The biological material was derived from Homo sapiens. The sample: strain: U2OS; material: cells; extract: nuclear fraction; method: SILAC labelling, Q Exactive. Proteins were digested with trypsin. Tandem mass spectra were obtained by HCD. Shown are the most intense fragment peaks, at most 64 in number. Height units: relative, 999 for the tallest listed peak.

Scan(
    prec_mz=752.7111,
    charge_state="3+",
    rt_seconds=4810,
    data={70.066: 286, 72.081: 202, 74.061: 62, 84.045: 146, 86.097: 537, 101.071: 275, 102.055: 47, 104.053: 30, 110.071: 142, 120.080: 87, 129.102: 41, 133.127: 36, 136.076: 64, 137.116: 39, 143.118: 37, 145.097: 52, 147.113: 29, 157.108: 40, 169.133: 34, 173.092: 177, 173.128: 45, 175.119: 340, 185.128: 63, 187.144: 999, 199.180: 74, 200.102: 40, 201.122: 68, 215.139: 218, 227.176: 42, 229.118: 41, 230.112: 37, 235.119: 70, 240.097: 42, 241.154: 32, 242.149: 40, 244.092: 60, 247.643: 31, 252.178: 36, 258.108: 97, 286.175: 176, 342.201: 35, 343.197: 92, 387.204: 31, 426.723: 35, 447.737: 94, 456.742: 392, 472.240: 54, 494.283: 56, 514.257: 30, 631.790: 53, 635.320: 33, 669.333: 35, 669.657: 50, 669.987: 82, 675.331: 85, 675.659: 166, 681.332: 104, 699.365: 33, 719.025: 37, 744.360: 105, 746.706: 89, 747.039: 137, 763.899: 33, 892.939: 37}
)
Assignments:
y1 +R: 175.12
y3 +YR: 494.28
y3^2+: 247.64
y6^2+ +FRD: 456.74
y7^2+ +D: 514.26
y9^2+ +LE: 635.32
y10^2+ +K: 699.37
y13^2+ +MQQ: 892.94
y15^3+ +QE: 681.33
y16^3+ +I: 719.03
b2 +TI: 215.14
b3 +Q: 343.20
b4 +E: 472.24
y1-H2O: 157.11
y6-H2O^2+: 447.74
a1: 74.06
a2: 187.14
precursor-H2O^3+: 746.71
precursor-NH3^3+: 747.04
int(QE-CO): 230.11
int(QE-H2O): 240.10
int(IQ): 242.15
int(QE): 258.11
E-H2O immonium: 84.05
L/I immonium: 86.10
Q immonium: 101.07
E immonium: 102.06
M immonium: 104.05
F immonium: 120.08
Y immonium: 136.08
Proposed peptide: TIQEMQQKLEDFRDYRR
Probability: 99%
Calculated mass: 2255.1117 Da
Share of listed intensity explained: 63%
Source protein: Alpha-actinin-4 (ACTN4, O43707)
Species: Homo sapiens
Precursor neutral mass: 2255.111 Da
Residues the ladder does not order: M5-Q7, L9-E10, F12-D14, Y15-R16